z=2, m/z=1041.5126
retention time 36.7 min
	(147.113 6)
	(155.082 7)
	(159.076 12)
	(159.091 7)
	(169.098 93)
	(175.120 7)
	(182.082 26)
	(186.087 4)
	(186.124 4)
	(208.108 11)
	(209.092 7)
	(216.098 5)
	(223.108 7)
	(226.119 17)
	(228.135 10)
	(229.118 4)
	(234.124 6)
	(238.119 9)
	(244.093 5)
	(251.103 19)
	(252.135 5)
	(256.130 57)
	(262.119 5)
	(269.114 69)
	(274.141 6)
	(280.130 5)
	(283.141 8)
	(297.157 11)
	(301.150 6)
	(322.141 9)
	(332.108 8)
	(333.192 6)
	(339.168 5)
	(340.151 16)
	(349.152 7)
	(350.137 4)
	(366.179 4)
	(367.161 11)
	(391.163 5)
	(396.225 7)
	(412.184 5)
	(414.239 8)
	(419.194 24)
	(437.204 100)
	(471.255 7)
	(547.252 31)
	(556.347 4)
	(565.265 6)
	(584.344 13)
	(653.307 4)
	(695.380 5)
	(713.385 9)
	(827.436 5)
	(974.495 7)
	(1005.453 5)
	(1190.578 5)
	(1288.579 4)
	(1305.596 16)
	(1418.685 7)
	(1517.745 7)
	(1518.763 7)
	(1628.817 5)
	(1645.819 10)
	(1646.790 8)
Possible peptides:
- DGKLGIENFSEDLVQPASY 99%
Mods: none | Chemical formula: C92H140N22O33 | Monoisotopic mass: 2080.9953 Da | Bonds covered: 15 of 18 | Organism: Nitrospira moscoviensis
Assignments:
y(1) +Y 182.08
y(2) +S 269.11
y(3) +A 340.15
y(4) +P 437.20
y(5) +Q 565.27
b(3) +DGK 301.15
b(4) +L 414.24
b(5) +G 471.26
b(6) +I 584.34
b(7) +E 713.39
b(8) +N 827.44
b(9) +F 974.50
b(11) +SE 1190.58
b(12) +D 1305.60
b(12)(2+) 653.31
b(13) +L 1418.69
b(14) +V 1517.75
b(15) +Q 1645.82
y(2)-18 251.10
y(3)-18 322.14
y(4)-18 419.19
y(5)-18 547.25
b(3)-18 283.14
b(4)-18 396.23
b(7)-18 695.38
b(12)-17 1288.58
a(6) 556.35
internal AS 159.08
internal PA 169.10
internal GK 186.12
internal EN-28 216.10
internal QP 226.12
internal VQ 228.14
internal DL 229.12
internal NF-28 234.12
internal PAS-18 238.12
internal EN 244.09
internal PAS 256.13
internal NF 262.12
internal QPA 297.16
internal SED 332.11
internal NFS 349.15
internal ENF 391.16

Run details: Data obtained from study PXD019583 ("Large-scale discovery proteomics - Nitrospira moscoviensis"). The origin of the sample is Nitrospira moscoviensis. Recorded for this sample: strain: M-1; genome: NZ_CP011801.1; material: cells; medium: NOB mineral salts medium with nitrite; setting: membrane bioreactor, steady state; extract: membrane protein fraction (DDM solubilised). The digesting enzyme was trypsin. The instrument in this experiment was Q Exactive.